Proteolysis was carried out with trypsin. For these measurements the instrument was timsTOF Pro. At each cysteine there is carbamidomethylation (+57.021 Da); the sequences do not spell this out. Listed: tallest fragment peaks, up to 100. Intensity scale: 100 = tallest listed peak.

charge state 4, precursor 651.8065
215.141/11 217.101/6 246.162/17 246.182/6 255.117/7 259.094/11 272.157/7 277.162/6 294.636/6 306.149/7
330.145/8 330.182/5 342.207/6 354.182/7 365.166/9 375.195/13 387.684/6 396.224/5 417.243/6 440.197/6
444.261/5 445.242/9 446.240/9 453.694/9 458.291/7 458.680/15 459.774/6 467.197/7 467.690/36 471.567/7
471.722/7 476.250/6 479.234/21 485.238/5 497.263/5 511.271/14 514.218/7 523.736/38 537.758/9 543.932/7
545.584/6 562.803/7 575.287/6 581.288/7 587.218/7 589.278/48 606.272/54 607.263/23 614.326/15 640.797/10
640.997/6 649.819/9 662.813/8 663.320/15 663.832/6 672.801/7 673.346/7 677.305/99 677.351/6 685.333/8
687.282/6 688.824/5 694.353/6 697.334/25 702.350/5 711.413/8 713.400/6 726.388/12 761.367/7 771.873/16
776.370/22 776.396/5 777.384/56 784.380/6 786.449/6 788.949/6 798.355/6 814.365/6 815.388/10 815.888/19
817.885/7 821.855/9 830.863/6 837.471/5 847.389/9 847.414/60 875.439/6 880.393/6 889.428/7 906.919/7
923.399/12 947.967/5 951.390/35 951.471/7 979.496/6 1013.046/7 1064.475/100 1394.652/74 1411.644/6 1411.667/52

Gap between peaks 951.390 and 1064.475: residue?
The gap comes to 113.085. The residue that fits is leucine or isoleucine (L/I), residue mass 113.084.

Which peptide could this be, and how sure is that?
HGIHCNMTLLFSFAQAVACAEAR
P(correct): 99%

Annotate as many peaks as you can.
internal TL (215.14), y5-18(2+) (294.64), y6-18(2+) (330.15), y3 (375.20), y4 (446.24), b8-18(2+) (467.20), b8-17(2+) (467.69), y9-18(2+) (479.23), b9-18(2+) (523.74), b14(3+) (543.93), b10(2+) (589.28), y5 (606.27), y12(2+) (640.80), b11(2+) (662.81), y6 (677.31), b12-18(2+) (697.33), y7 (776.37), b14(2+) (815.39), y8 (847.41), a8 (923.40), b8 (951.39), b9 (1064.48), b12-17 (1394.65), b12 (1411.67)

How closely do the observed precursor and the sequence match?
Error in ppm: -8.7 (calculated m/z 651.8122).